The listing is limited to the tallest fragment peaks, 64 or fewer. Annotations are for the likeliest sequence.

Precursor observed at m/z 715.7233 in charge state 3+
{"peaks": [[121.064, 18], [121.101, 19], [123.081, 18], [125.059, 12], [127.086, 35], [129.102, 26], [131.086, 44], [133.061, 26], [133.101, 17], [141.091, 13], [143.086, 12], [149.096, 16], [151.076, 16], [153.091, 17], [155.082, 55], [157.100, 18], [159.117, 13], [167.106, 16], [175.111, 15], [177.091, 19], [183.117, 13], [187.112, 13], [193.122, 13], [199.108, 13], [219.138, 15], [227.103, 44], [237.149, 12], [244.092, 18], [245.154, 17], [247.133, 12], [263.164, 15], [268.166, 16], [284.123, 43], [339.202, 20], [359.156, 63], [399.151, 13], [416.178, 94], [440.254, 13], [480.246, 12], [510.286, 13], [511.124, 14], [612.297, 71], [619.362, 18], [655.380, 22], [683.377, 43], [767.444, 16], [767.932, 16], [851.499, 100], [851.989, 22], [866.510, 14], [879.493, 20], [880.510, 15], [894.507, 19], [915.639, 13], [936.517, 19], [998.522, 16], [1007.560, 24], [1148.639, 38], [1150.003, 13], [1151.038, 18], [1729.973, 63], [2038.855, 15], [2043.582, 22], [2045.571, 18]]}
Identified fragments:
127.086  a2
133.061  y1
155.082  b2
199.108  int PE-CO
227.103  int PE
244.092  y2-H2O
268.166  b3
284.123  int GPE
339.202  b4
359.156  y3
399.151  y4-NH3
416.178  y4
440.254  b5
480.246  int PVGPE
612.297  y6
655.380  b7
767.444  b16 2+
851.499  b9
1148.639  b12
1729.973  b18
Suggested sequence: GPLATSKPVPAEKSGLPVGPEN (prob. 99%)
PTMs: none | Elemental formula: C95H157N25O31 | Explained intensity: 50% | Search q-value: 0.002 | From protein: Signal recognition particle receptor subunit alpha (SRPRA, P08240) | Measured neutral mass: 2144.148 Da

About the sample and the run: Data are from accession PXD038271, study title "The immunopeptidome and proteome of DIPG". The analysed material came from Homo sapiens. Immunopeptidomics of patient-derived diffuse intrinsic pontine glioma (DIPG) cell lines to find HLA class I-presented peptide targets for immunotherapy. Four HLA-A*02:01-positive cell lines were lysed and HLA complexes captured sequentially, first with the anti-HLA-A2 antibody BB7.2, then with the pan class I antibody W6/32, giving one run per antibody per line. Protease: none.